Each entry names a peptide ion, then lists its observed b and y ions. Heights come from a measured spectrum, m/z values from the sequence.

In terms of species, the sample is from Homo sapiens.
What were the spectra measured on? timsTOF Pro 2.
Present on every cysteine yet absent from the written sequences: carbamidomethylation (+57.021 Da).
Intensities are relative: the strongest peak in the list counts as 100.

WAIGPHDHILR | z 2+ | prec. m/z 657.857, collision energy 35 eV
258.124 38 = b2
288.203 8 = y2
371.208 7 = b3
401.287 8 = y3
428.229 24 = b4
525.282 20 = b5
538.346 29 = y4
653.373 40 = y5
777.368 32 = b7
790.432 7 = y6
887.485 62 = y7
944.506 100 = y8
1057.590 8 = y9
1128.627 8 = y10
1140.595 8 = b10

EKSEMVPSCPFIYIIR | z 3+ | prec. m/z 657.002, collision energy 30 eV
339.221 7 = y5++
345.177 20 = b3
401.287 28 = y3
461.281 43 = y7++
474.219 28 = b4
524.726 7 = b9++
541.297 40 = y8++
564.350 82 = y4
605.260 40 = b5
633.339 89 = y10++
677.434 100 = y5
703.328 7 = b12++
704.328 76 = b6
824.503 28 = y6
888.413 29 = b8
921.556 55 = y7
1048.444 39 = b9
1081.586 18 = y8
1168.618 7 = y9
1265.671 16 = y10

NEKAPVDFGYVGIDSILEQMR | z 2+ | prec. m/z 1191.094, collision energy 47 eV
443.225 30 = b4
639.346 100 = b6
676.345 88 = y5
754.373 86 = b7
901.441 33 = b8
1104.572 51 = y9
1161.593 28 = y10
1423.725 51 = y12
1480.746 98 = y13
1505.727 56 = b14
1627.815 23 = y14